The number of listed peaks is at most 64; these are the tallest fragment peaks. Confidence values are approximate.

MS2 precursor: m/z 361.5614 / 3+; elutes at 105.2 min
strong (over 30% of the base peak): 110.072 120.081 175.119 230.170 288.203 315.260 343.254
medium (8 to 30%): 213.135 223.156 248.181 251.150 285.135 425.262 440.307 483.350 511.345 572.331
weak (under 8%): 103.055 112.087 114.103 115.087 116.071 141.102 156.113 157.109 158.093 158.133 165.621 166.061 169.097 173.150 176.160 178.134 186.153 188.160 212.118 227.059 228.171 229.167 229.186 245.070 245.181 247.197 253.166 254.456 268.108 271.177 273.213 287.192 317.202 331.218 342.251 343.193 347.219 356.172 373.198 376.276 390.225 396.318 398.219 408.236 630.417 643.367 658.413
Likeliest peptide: (+229.16)-IPAFHIR, 0.99
Formula: C49[13C]4H84N13[15N]O10 | Calculated monoisotopic mass: 1081.6599 Da | Error: +2.2 ppm | Protein's organism: Emiliania huxleyi | Precursor neutral mass: 1081.662 Da | Order taken from the database: none
Fragment matches:
y(1)	175.119
y(2)	288.203
y(3)	425.262
y(3)++	213.135
y(4)	572.331
y(5)	643.367
b(1)	343.254
b(2)	440.307
b(3)	511.345
b(4)	658.413
y(1)-H2O	157.109
y(1)-NH3	158.093
y(2)-NH3	271.177
y(3)-NH3	408.236
a(1)	315.260
a(3)	483.350
a(4)	630.417
internal-PA-CO	141.102
internal-PA	169.097
internal-HI-CO	223.156
internal-HI	251.150
internal-FH	285.135
internal-AFH	356.172
internal-FHI	398.219
immonium H	110.072
immonium R-NH3	112.087
immonium F	120.081
cleaved tag	230.170

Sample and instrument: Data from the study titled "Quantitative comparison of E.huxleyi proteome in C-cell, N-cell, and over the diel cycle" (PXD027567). The sample was sourced from Emiliania huxleyi. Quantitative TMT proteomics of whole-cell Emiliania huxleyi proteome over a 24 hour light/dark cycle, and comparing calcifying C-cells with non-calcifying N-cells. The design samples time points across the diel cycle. The digest was prepared with trypsin. Fragmentation by HCD; spectra measured on Q Exactive HF.